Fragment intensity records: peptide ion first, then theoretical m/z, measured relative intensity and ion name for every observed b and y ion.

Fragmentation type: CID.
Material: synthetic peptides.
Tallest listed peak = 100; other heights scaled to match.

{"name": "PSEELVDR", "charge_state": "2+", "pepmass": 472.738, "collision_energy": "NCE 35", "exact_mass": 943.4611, "peakList": [[175.119, 21, "y1"], [185.092, 24, "b2"], [251.653, 37, "y4^2+"], [290.146, 16, "y2"], [314.135, 13, "b3"], [316.174, 11, "y5^2+"], [380.695, 8, "y6^2+"], [389.214, 45, "y3"], [443.177, 26, "b4"], [502.298, 50, "y4"], [556.261, 16, "b5"], [631.341, 53, "y5"], [655.330, 8, "b6"], [760.384, 100, "y6"], [770.357, 21, "b7"], [847.416, 97, "y7"]]}

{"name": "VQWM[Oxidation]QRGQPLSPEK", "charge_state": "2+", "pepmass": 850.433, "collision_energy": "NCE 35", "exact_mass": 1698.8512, "peakList": [[373.208, 67, "y3"], [460.240, 33, "y4"], [670.377, 100, "y6"], [736.869, 44, "y12^2+"], [777.380, 11, "b13^2+"], [1030.489, 78, "b8"], [1240.625, 44, "b10"], [1327.658, 67, "b11"]]}

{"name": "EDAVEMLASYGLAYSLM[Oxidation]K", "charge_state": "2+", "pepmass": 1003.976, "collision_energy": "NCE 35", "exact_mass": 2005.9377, "peakList": [[294.148, 4, "y2"], [316.114, 1, "b3"], [407.232, 10, "y3"], [415.182, 3, "b4"], [494.264, 61, "y4"], [544.225, 6, "b5"], [657.328, 56, "y5"], [666.847, 1, "y12^2+"], [675.265, 7, "b6"], [728.365, 47, "y6"], [732.367, 2, "y13^2+"], [788.349, 21, "b7"], [796.889, 2, "y14^2+"], [841.449, 29, "y7"], [846.423, 4, "y15^2+"], [859.387, 28, "b8"], [881.941, 8, "y16^2+"], [898.470, 100, "y8"], [939.455, 3, "y17^2+"], [946.419, 12, "b9"], [1061.534, 39, "y9"], [1109.482, 10, "b10"], [1148.566, 74, "y10"], [1166.503, 11, "b11"], [1219.603, 50, "y11"], [1279.588, 14, "b12"], [1332.687, 26, "y12"], [1350.625, 20, "b13"], [1463.727, 8, "y13"], [1513.688, 26, "b14"], [1592.770, 6, "y14"], [1600.720, 6, "b15"], [1860.839, 4, "b17"]]}

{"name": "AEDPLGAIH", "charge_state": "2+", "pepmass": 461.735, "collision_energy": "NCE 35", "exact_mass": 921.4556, "peakList": [[156.077, 4, "y1"], [201.087, 44, "b2"], [269.161, 7, "y2"], [304.182, 10, "y6^2+"], [316.114, 55, "b3"], [340.198, 3, "y3"], [361.695, 43, "y7^2+"], [397.219, 19, "y4"], [413.167, 2, "b4"], [426.217, 4, "y8^2+"], [510.303, 4, "y5"], [526.251, 7, "b5"], [583.272, 2, "b6"], [607.356, 82, "y6"], [654.309, 6, "b7"], [722.383, 100, "y7"], [767.393, 3, "b8"]]}

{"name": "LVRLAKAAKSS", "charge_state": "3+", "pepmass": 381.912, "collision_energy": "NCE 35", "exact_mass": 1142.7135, "peakList": [[185.134, 26, "b3^2+"], [193.082, 11, "y2"], [213.160, 9, "b2"], [232.129, 11, "y5^2+"], [277.195, 8, "b5^2+"], [296.177, 14, "y6^2+"], [321.177, 15, "y3"], [331.695, 6, "y7^2+"], [341.242, 66, "b6^2+"], [369.261, 17, "b3"], [376.761, 26, "b7^2+"], [392.214, 23, "y4"], [412.279, 11, "b8^2+"], [463.251, 88, "y5"], [466.288, 52, "y9^2+"], [476.327, 100, "b9^2+"], [482.345, 9, "b4"], [515.822, 68, "y10^2+"], [519.843, 32, "b10^2+"], [553.382, 82, "b5"], [591.346, 9, "y6"], [662.383, 2, "y7"], [681.477, 15, "b6"], [752.514, 3, "b7"], [823.551, 8, "b8"]]}

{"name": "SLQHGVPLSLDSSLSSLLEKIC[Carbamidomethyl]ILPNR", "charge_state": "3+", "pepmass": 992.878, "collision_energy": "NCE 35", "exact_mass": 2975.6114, "peakList": [[386.215, 5, "y3"], [443.252, 2, "y7^2+"], [460.253, 1, "b9^2+"], [466.241, 3, "b4"], [499.299, 5, "y4"], [507.300, 2, "y8^2+"], [516.795, 1, "b10^2+"], [523.262, 5, "b5"], [571.821, 2, "y9^2+"], [612.383, 4, "y5"], [622.331, 16, "b6"], [628.363, 2, "y10^2+"], [661.341, 2, "b13^2+"], [684.905, 2, "y11^2+"], [717.883, 3, "b14^2+"], [719.383, 2, "b7"], [728.421, 2, "y12^2+"], [761.399, 3, "b15^2+"], [772.413, 15, "y6"], [804.915, 5, "b16^2+"], [828.479, 2, "y14^2+"], [832.468, 3, "b8"], [861.457, 4, "b17^2+"], [871.995, 5, "y15^2+"], [885.497, 15, "y7"], [915.511, 13, "y16^2+"], [917.999, 5, "b18^2+"], [919.500, 4, "b9"], [973.025, 7, "y17^2+"], [1013.592, 9, "y8"], [1029.567, 5, "y18^2+"], [1032.584, 4, "b10"], [1046.568, 3, "b20^2+"], [1073.083, 5, "y19^2+"], [1103.110, 6, "b21^2+"], [1129.625, 4, "y20^2+"], [1142.635, 10, "y9"], [1147.611, 5, "b11"], [1178.151, 100, "y21^2+"], [1183.125, 13, "b22^2+"], [1227.685, 11, "y22^2+"], [1234.643, 3, "b12"], [1239.667, 10, "b23^2+"], [1255.719, 25, "y10"], [1296.209, 9, "b24^2+"], [1321.675, 4, "b13"], [1324.726, 17, "y24^2+"], [1344.736, 3, "b25^2+"], [1368.803, 7, "y11"], [1388.755, 2, "y25^2+"], [1401.757, 4, "b26^2+"], [1434.759, 2, "b14"], [1455.835, 3, "y12"], [1542.867, 2, "y13"], [1721.907, 1, "b17"], [1834.991, 2, "b18"], [1964.033, 2, "b19"]]}

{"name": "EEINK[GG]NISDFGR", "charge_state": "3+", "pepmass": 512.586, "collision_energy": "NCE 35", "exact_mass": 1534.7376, "peakList": [[232.140, 2, "y2"], [259.092, 1, "b2"], [291.138, 5, "y5^2+"], [347.680, 4, "y6^2+"], [379.209, 11, "y3"], [404.701, 5, "y7^2+"], [421.704, 1, "b6^2+"], [478.246, 13, "b7^2+"], [486.219, 2, "b4"], [494.236, 29, "y4"], [521.762, 2, "b8^2+"], [525.770, 6, "y8^2+"], [579.275, 2, "b9^2+"], [581.268, 100, "y5"], [582.791, 30, "y9^2+"], [639.333, 7, "y10^2+"], [694.352, 6, "y6"], [808.395, 3, "y7"], [842.400, 1, "b6"]]}